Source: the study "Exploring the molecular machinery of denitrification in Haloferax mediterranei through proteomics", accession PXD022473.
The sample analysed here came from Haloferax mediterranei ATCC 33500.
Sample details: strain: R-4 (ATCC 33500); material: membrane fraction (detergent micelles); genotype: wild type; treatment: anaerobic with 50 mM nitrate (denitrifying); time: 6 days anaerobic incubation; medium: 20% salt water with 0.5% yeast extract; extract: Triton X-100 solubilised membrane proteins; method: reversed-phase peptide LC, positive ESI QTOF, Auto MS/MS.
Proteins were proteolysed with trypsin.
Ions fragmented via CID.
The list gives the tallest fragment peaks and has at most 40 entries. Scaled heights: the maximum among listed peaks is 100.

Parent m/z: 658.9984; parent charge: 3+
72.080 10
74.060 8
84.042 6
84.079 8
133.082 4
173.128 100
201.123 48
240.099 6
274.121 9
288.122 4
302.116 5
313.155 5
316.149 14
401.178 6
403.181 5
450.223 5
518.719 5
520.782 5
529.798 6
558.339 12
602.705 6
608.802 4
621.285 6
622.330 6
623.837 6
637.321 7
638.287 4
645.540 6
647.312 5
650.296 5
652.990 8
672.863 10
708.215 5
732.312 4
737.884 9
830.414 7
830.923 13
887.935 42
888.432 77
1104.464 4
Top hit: TVDWETGEEKEIQVVGR [0.90]
Molecular formula: C85H135N23O31 | Error: +2.0 ppm | Explained intensity: 75% | Backbone bonds with an ion: 5 of 16 | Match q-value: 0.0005 | Taxon: Haloferax mediterranei
Identified fragments:
y5	558.339
y11^2+	622.330
y12^2+	672.863
y14^2+	830.414
y15^2+	887.935
b2	201.123
b3	316.149
b6	732.312
y9-NH3^2+	520.782
a1	74.060
a2	173.128
prec-H2O^3+	652.990
int. VDW	401.178
V immonium	72.080
K-NH3 immonium	84.079
y14^2+ 13C	830.923
y15^2+ 13C	888.432